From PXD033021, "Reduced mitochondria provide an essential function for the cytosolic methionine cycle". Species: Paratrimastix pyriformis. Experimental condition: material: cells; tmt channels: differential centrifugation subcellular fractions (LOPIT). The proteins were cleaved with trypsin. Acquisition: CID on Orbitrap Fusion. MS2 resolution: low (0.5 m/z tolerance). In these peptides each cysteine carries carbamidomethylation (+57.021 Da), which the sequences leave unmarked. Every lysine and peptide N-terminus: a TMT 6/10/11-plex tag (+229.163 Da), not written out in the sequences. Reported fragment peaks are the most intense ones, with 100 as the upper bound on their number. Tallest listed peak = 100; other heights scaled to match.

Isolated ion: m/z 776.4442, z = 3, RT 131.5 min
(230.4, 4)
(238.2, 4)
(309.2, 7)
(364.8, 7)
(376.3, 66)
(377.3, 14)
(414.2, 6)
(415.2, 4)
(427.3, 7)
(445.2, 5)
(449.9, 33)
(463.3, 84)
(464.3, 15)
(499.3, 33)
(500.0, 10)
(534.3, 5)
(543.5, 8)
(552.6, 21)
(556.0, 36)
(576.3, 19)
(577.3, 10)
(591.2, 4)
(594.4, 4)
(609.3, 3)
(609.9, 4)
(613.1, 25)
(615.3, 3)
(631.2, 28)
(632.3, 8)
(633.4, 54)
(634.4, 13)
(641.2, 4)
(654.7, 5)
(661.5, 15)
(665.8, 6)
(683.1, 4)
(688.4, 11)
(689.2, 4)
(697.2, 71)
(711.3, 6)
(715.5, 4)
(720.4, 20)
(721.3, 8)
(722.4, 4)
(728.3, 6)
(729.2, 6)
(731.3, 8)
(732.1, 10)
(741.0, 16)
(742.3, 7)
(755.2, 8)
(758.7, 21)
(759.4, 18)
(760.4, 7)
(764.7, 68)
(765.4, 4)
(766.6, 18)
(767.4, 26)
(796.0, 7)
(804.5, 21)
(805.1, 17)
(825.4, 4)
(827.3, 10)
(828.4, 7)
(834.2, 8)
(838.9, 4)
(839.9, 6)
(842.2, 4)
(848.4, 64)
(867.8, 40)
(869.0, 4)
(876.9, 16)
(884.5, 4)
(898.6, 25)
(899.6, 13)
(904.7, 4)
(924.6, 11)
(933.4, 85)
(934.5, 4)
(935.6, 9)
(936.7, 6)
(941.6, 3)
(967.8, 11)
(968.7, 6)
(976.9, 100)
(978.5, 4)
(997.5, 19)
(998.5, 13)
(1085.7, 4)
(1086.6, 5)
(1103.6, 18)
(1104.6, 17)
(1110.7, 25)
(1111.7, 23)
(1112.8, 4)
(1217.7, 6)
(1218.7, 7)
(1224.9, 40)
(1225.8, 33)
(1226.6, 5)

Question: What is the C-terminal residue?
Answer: K = lysine.

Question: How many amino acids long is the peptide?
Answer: It has 20 residues.

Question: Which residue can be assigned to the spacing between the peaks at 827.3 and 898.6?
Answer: Observed difference: 71.3. Matching residue: alanine (A). Residue mass: 71.0.

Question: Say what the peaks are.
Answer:
376.3 y1
377.3 y1 M+1
427.3 b3-H2O
449.9 b7(2+)
463.3 y2
464.3 y2 M+1
499.3 b8(2+)
543.5 y10-H2O(2+)
552.6 y10(2+)
556.0 b9(2+)
576.3 y3
577.3 y3 M+1
609.3 y11(2+)
613.1 b10(2+)
631.2 b4
632.3 b4 M+1
633.4 y4
634.4 y4 M+1
661.5 b11(2+)
665.8 y12(2+)
697.2 b12(2+)
715.5 y13(2+)
720.4 y5
721.3 y5 M+1
728.3 b5
731.3 b13-H2O(2+)
759.4 y6-H2O
804.5 b15(2+)
827.3 b6
848.4 y7
876.9 b17(2+)
898.6 b7
899.6 b7 M+1
933.4 b18(2+)
935.6 y8
936.7 y8 M+1
976.9 b19(2+)
997.5 b8
998.5 b8 M+1
1103.6 y10
1110.7 b9
1217.7 y11
1224.9 b10
1225.8 b10 M+1

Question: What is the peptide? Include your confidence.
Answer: SGAWPVAVLNPASAGSGLSK (0.99)

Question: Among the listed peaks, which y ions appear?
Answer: y1, y2, y3, y4, y5, y7, y8, y10, y11, y12 and y13.

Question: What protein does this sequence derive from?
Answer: IPT/TIG domain protein (PAPYR_8378, A0ABQ8UD88), residues 540 to 559.